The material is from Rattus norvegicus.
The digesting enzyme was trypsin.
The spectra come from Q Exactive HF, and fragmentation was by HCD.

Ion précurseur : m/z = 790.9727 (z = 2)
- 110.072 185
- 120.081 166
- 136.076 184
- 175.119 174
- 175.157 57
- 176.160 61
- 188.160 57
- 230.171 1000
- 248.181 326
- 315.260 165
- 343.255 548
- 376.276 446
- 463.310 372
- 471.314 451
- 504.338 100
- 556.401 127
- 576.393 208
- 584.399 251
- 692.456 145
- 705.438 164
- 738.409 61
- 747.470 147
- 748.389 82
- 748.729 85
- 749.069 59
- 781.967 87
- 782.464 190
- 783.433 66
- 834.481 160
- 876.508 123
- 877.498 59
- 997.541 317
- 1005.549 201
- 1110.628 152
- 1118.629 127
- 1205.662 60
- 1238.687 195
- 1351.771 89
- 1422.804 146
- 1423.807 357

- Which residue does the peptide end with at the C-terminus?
  That is lysine (K).

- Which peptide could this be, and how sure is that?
  - [TMT6plex]-LQIYEEISK[TMT6plex] - 0.99

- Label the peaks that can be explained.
  - 136.08: immonium Y
- 230.17: tag ion
- 315.26: a1
- 343.26: b1
- 376.28: y1
- 463.31: y2
- 471.31: b2
- 556.40: a3
- 576.39: y3
- 584.40: b3
- 705.44: y4
- 747.47: b4
- 781.97: precursor-H2O++
- 782.46: precursor-NH3++
- 834.48: y5
- 876.51: b5
- 997.54: y6
- 1005.55: b6
- 1110.63: y7
- 1118.63: b7
- 1205.66: b8
- 1238.69: y8

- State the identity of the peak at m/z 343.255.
  The ion observed at m/z 343.255 is b1. It represents the first residue (L), charge 1+.